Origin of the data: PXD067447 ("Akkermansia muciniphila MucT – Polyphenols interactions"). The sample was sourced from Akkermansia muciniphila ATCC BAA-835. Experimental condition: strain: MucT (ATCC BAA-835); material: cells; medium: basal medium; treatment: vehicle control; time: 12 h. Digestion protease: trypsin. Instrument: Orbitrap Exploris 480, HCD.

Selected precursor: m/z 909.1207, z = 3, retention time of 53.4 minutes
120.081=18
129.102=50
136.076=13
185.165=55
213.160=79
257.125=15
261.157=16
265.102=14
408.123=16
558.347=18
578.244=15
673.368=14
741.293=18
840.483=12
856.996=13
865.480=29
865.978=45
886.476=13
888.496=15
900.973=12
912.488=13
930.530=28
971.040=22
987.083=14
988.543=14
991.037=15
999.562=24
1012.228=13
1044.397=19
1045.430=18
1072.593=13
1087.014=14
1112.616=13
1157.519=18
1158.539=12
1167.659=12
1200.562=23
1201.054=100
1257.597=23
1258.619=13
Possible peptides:
  LVIPMNEGPFGKWVISCIYSDDGGK (prob. 90%)
Modifications: none
Precursor mass error: +4.1 ppm
Share of listed intensity explained: 32%
Backbone bonds with an ion: 5 of 24
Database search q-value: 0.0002
Organism: Akkermansia muciniphila
Precursor neutral mass: 2724.340 Da
Fragment matches: 120.08 = imm(F), 129.10 = y1-H2O, 136.08 = imm(Y), 185.17 = a2, 213.16 = b2, 261.16 = y3, 578.24 = y6, 1157.52 = y11, 1200.56 = y22 2+